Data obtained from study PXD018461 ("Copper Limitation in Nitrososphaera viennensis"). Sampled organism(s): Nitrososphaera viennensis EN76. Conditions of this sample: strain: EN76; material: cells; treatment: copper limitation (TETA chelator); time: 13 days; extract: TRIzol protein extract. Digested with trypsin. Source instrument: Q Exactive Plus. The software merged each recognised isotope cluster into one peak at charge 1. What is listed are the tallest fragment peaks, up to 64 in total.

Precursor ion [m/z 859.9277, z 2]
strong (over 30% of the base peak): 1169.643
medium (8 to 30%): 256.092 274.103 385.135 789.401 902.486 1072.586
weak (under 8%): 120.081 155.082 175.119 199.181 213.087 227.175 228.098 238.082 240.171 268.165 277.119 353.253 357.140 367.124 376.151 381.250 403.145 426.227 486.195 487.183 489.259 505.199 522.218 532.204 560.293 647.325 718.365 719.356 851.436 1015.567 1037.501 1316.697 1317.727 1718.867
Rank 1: DGTEFPGILAASAWQR (confidence 99%)
Molecular formula: C77H115N21O24 | Calculated monoisotopic mass: 1717.8424 Da | Explained intensity: 87% | Backbone bonds with an ion: 12 of 15 | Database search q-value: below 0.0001 | Protein's organism: Nitrososphaera viennensis | Measured neutral mass: 1717.841 Da | Residues the ladder does not order: D1-T3, W14-Q15
Fragment annotation: 1169.643 -> y11, 902.486 -> y8, 789.401 -> y7, 385.135 -> b4-H2O, 1072.586 -> y10, 256.092 -> b3-H2O, 274.103 -> b3, 718.365 -> y6, 532.204 -> b5-H2O, 268.165 -> int(PGI), 403.145 -> b4, 647.325 -> y5, 155.082 -> int(PG), 175.119 -> y1, 120.081 -> imm F, 227.175 -> int(IL), 381.250 -> int(PGIL), 489.259 -> y3, 1015.567 -> y9, 199.181 -> int(IL-CO), 1316.697 -> y12, 560.293 -> y4, 277.119 -> int(EF)